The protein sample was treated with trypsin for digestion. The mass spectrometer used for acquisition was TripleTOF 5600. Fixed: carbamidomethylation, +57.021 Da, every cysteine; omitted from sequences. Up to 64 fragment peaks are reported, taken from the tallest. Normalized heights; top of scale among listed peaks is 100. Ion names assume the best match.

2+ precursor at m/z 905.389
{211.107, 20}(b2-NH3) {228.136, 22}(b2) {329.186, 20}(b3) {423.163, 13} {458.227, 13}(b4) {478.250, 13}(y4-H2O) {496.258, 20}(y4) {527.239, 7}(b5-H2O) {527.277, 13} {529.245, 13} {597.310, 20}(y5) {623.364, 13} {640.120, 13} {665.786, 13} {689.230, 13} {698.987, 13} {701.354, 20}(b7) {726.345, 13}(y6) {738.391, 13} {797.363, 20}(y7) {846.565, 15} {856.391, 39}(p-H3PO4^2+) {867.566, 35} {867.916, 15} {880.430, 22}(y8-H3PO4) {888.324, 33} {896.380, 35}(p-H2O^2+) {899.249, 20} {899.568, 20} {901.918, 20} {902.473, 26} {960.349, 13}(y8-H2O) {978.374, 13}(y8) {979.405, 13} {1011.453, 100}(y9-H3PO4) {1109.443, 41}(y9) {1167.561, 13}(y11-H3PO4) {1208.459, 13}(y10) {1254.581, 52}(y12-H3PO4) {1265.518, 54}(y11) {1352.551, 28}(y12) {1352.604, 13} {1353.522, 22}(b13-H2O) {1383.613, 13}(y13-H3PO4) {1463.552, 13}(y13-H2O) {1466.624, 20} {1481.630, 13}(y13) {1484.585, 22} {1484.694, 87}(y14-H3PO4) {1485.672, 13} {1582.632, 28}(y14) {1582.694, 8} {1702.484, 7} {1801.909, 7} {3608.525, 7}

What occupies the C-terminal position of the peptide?
Arginine, symbol R.

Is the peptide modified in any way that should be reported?
Yes, report phosphorylation on T9.

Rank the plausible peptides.
VQTESGVMT(+79.97)AETGTYR
Conf.: 99%

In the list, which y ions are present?
y4, y5, y6, y7, y8, y9, y10, y11, y12, y13 and y14.

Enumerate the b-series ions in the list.
b2, b3, b4 and b7.

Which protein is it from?
Serine/threonine-protein kinase STY17 (STY17, Q8RWL6), residues 437 to 452 (not unique: other genes encoding it, 1).